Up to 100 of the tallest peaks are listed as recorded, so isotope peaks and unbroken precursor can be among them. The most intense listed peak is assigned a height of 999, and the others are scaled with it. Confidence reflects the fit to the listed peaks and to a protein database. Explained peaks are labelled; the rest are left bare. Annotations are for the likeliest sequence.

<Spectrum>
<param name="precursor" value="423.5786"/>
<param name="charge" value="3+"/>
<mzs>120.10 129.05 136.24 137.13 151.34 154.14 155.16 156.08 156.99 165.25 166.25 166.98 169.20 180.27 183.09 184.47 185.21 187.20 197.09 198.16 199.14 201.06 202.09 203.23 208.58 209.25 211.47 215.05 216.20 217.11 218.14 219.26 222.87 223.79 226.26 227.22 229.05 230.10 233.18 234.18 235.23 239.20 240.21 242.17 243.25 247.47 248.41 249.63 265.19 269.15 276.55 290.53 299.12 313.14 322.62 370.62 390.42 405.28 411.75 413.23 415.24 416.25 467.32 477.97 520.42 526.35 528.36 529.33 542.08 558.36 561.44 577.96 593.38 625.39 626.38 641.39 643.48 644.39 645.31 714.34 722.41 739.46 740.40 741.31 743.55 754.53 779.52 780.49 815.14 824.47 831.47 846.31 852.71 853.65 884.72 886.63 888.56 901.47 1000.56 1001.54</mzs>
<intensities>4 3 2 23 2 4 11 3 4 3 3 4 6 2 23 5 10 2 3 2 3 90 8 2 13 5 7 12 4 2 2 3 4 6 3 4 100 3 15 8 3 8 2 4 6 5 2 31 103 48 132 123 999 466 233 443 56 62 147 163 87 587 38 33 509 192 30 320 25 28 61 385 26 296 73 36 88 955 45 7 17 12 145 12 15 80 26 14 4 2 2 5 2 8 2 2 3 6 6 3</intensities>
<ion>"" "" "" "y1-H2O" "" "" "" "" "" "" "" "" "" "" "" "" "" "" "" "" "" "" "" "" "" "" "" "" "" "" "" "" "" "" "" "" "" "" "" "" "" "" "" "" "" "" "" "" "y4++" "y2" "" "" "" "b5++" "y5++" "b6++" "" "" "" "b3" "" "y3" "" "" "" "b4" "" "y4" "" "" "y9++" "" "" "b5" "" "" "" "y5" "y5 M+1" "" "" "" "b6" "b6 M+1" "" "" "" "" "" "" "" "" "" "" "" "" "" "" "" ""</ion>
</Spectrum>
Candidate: FK[Label:13C(6)15N(2)]ELVDLFNK[Label:13C(6)15N(2)]
How sure: high
Precursor mass error: -0.6 ppm
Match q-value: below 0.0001
Protein's organism: Staphylococcus aureus
Neutral mass: 1267.714 Da
Residues the ladder does not order: K2-E3, N9-K10

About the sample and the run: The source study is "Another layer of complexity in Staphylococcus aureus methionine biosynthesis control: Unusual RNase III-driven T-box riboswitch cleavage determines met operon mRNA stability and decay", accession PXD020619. The analysed material came from Staphylococcus aureus subsp. aureus str. Newman. Sample conditions: strain: Newman; material: cells; medium: chemically defined medium without methionine; treatment: methionine addition after methionine deprivation; dose: 10 mM methionine. Proteolysis was carried out with trypsin. Fragment m/z values are accurate only to about 0.5.